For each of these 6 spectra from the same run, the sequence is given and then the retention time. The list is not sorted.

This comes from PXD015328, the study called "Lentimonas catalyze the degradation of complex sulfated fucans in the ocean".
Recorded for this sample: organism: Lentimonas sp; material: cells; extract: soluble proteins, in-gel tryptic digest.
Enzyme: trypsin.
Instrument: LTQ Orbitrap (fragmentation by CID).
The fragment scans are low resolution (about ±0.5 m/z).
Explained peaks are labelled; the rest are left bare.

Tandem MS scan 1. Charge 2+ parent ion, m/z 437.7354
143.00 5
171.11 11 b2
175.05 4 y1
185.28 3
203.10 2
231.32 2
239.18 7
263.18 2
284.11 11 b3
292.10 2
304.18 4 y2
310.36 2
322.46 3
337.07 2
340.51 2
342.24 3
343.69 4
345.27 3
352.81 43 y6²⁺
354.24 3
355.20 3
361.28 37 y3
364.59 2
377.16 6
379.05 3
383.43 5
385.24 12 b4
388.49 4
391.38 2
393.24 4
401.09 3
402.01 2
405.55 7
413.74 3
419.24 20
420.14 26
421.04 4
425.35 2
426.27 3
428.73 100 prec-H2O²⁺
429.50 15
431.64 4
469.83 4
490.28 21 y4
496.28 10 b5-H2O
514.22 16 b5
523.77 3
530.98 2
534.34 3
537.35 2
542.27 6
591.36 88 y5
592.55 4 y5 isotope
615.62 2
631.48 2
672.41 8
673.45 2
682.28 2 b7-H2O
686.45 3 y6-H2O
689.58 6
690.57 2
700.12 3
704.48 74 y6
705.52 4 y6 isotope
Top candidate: GIITEGER
How sure: near certain, 98%
Alternative assignments: none
RT (min): 27.2

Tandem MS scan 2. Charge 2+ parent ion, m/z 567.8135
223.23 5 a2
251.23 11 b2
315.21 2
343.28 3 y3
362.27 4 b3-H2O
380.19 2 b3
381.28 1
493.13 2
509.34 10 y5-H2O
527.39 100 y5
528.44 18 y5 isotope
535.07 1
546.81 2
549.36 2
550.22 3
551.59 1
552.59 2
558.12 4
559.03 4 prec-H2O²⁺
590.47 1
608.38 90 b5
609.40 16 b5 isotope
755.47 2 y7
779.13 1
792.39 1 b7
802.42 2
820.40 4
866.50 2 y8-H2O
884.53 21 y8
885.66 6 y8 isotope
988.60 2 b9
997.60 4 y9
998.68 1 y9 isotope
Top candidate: HIEIDPSPVK
How sure: near certain, 99%
Alternative assignments: none
RT (min): 53.8

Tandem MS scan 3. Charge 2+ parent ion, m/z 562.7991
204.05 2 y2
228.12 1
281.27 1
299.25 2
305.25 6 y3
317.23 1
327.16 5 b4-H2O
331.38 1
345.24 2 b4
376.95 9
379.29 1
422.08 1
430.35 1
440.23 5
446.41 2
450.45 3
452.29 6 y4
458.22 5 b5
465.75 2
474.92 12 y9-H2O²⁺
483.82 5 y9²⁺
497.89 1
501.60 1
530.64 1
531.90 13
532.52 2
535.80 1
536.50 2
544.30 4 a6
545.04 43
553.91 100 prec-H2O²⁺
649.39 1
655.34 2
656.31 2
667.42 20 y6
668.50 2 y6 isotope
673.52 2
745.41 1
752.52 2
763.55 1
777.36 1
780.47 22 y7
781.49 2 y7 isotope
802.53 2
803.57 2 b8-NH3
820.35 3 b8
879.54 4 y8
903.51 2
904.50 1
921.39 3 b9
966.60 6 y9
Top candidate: GTSVLNTFTGK
How sure: near certain, 99%
Alternative assignments: none
RT (min): 50.7

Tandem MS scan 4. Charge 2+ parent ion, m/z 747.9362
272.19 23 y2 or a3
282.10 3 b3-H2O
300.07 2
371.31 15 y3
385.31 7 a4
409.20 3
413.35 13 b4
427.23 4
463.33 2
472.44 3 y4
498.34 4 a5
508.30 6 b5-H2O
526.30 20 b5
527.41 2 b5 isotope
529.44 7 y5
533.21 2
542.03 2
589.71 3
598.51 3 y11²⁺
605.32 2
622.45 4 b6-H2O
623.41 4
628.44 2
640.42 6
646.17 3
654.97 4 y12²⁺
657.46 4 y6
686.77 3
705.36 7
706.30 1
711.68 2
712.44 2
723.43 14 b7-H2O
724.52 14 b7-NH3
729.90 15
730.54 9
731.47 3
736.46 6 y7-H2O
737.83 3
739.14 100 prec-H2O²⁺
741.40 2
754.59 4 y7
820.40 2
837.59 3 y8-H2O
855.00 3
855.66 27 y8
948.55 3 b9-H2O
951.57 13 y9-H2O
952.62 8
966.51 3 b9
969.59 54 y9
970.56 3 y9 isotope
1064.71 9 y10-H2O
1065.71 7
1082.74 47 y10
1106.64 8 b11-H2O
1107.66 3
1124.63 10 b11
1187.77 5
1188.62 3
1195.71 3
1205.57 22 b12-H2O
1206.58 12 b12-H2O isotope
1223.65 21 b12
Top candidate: VSLIINTPQGTVPR
How sure: near certain, 99%
Alternative assignments: none
RT (min): 54.2

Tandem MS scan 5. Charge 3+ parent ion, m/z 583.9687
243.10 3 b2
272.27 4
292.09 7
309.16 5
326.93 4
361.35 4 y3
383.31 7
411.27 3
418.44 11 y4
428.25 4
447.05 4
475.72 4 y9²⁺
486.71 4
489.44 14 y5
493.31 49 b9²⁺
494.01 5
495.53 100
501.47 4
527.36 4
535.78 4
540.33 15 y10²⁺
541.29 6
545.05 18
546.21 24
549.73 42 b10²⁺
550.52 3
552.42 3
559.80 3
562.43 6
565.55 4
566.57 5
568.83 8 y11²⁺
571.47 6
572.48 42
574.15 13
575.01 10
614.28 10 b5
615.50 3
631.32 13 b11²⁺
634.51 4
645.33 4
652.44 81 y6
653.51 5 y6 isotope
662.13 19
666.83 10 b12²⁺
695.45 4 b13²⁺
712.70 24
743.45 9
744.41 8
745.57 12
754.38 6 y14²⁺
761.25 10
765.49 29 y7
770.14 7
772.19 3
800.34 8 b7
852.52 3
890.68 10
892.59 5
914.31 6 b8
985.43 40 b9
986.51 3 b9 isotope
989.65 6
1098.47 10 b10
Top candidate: IEEELGENAIYAGTLK
How sure: near certain, 99%
Alternative assignments: none
RT (min): 58.4

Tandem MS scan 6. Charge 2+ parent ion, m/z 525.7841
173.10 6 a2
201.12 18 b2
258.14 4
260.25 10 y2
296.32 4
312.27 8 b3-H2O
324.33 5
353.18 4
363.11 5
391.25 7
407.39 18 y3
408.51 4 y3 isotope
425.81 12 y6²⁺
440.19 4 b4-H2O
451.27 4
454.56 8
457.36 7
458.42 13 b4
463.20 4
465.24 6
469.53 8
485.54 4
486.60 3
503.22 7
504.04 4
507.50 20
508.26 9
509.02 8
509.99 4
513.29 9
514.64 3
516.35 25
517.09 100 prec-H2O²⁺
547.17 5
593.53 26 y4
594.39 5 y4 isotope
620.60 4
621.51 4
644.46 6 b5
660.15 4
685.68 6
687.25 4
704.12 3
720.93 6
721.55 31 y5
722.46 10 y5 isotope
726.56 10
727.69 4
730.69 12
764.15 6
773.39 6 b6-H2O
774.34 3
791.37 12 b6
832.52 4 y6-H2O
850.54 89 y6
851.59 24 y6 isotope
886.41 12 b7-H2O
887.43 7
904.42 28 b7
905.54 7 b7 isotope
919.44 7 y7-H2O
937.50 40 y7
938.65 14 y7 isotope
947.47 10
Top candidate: LSEQWFLK
How sure: near certain, 99%
Alternative assignments: none
RT (min): 63.0